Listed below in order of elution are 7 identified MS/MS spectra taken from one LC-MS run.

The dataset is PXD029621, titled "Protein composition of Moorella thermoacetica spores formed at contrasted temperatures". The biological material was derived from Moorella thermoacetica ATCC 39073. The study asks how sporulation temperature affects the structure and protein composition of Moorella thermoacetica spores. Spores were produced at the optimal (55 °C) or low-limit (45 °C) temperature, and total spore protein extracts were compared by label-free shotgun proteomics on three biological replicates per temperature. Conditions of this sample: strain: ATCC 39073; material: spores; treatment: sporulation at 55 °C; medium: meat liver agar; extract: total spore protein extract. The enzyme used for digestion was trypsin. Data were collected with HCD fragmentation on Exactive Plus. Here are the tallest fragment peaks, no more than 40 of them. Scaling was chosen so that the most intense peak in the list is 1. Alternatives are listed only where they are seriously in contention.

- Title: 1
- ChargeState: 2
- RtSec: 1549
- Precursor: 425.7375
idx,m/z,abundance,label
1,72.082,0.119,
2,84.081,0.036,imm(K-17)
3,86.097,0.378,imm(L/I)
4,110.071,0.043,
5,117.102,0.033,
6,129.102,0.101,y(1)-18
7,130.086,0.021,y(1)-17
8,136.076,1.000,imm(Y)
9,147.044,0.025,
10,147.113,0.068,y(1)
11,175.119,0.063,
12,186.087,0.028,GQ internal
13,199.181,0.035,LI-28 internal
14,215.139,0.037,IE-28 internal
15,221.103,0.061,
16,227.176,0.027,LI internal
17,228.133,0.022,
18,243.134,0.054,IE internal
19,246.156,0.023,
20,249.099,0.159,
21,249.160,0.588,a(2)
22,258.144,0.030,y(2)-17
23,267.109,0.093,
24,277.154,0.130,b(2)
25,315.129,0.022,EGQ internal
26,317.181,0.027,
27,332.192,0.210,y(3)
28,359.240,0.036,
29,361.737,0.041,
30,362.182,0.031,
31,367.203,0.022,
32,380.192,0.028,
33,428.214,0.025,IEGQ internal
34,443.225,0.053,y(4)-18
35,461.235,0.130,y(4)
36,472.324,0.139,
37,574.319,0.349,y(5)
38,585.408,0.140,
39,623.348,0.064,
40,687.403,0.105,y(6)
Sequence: YLIEGQK
Estimated probability: 99%
Neutral mass: 849.460 Da
Order not shown by the fragments: G5-Q6
Looks chimeric with: EHILLAR [z=2] - y(1) 175.119, y(2) 246.156, b(2) 267.109, y(3) 359.240, b(3) 380.192, y(4) 472.324, y(5) 585.408

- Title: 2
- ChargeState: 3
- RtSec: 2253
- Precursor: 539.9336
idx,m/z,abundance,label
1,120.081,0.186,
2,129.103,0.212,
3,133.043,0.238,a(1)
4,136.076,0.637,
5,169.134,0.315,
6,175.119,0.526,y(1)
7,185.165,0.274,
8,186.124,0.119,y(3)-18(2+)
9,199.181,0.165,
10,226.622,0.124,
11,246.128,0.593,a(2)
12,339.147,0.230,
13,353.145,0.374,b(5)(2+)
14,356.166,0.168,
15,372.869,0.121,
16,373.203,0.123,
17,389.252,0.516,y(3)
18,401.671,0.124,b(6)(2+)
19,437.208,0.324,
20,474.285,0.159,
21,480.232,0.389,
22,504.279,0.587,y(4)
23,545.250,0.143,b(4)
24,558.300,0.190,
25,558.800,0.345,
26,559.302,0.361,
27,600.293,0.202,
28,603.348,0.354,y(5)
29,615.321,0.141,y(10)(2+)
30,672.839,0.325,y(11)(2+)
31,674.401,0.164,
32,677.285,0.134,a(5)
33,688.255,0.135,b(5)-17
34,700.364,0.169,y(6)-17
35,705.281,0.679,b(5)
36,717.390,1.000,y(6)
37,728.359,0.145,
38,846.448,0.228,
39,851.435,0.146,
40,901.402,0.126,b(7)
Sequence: C[+57.0215]LDRC[+57.0215]PVNVDITR
Estimated probability: 99%
Neutral mass: 1616.779 Da
Order not shown by the fragments: C1-L2, I11-T12

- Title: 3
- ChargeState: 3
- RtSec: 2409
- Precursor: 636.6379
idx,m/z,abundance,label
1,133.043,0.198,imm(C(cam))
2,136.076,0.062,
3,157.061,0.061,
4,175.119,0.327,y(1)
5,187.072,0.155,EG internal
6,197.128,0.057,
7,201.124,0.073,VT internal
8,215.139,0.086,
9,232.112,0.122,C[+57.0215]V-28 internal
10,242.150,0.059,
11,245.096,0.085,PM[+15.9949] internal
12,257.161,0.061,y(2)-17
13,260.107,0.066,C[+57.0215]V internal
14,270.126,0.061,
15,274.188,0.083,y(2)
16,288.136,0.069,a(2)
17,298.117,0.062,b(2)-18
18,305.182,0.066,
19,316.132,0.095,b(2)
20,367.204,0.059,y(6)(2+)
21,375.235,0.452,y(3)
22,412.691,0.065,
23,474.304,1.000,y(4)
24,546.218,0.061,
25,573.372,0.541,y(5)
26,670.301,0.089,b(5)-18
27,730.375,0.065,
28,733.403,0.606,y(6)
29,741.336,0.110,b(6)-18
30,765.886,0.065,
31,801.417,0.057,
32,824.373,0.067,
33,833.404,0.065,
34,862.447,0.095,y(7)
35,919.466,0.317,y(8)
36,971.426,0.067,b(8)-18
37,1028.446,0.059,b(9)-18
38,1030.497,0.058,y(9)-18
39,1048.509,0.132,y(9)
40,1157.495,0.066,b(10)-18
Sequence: EWKPM[+15.9949]ATEGEC[+57.0215]VVTVR
Estimated probability: 99%
Neutral mass: 1906.892 Da
Order not shown by the fragments: E1-W2, K3-T7

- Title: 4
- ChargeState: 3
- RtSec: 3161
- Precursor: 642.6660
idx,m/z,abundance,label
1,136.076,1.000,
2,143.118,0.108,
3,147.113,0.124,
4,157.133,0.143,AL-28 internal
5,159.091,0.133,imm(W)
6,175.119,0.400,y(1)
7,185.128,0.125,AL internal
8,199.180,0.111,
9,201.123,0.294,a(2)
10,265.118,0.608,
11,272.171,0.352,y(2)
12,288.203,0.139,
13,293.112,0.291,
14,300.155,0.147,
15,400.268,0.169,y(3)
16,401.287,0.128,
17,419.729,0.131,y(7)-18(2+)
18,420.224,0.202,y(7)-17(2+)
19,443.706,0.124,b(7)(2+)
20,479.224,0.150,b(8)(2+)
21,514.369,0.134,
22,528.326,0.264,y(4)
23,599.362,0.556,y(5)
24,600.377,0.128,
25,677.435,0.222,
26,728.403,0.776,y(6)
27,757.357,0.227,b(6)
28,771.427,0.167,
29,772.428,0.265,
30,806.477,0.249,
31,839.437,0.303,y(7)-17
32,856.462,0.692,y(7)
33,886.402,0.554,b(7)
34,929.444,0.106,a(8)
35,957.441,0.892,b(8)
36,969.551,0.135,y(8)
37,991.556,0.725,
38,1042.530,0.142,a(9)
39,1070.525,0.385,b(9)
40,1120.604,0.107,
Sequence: DIDRAWEALQEAQKPR
Estimated probability: 99%
Neutral mass: 1924.976 Da
Order not shown by the fragments: D1-W6

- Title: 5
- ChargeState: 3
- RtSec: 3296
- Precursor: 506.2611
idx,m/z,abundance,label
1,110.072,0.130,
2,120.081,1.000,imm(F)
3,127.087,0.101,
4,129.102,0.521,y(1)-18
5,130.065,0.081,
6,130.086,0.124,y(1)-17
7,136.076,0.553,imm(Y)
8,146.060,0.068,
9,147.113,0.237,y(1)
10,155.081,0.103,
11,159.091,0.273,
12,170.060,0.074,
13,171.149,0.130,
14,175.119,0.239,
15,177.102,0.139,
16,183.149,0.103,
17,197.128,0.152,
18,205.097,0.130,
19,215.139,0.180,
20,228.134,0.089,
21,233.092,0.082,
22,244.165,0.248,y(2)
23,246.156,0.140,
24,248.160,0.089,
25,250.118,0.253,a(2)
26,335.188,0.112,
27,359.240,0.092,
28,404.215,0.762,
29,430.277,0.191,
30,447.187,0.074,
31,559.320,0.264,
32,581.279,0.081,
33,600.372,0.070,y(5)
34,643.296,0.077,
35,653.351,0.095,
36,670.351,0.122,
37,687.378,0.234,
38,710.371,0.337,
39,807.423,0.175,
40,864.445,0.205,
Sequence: NYYTEFVEKVPK
Estimated probability: 90%
Neutral mass: 1515.761 Da
Order not shown by the fragments: N1-V7, E8-V10

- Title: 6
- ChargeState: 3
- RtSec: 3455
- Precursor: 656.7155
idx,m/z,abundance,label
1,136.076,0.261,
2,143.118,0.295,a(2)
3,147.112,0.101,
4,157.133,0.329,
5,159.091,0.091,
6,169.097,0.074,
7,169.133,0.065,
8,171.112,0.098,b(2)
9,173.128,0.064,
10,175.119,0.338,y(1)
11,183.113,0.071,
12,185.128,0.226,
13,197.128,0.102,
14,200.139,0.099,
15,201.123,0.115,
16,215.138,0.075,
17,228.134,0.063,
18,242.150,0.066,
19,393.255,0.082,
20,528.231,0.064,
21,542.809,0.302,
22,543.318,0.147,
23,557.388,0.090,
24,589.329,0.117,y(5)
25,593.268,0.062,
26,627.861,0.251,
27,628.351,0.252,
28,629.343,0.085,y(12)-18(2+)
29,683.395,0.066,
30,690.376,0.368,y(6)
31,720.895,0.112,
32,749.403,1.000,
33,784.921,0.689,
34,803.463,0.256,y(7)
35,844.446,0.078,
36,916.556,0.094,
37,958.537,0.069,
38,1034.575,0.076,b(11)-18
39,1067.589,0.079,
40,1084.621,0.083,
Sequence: GLRPVLGSNGTLLTTELAR
Estimated probability: 90%
Neutral mass: 1967.125 Da
Order not shown by the fragments: G1-L2, R3-L12, T15-A18

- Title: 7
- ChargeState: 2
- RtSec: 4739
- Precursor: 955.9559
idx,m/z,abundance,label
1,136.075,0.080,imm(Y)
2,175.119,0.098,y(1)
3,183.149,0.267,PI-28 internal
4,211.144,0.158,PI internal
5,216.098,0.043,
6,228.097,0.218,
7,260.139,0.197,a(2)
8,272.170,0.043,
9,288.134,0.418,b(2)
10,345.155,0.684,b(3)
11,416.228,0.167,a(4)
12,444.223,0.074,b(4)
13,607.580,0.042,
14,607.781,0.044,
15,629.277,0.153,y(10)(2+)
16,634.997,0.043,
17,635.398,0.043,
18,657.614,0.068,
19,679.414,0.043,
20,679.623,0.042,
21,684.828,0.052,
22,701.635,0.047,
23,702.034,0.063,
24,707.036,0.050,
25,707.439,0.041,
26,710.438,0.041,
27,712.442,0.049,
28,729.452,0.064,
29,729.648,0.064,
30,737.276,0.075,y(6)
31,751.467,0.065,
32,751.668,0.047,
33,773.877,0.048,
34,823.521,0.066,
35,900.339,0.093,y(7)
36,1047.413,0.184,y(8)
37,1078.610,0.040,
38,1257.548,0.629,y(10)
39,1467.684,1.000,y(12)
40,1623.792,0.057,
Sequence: TWGVPIPIFYC[+57.0215]ANC[+57.0215]GR
Estimated probability: 99%
Neutral mass: 1909.897 Da
Order not shown by the fragments: T1-W2, P5-I6, P7-I8, C11-G15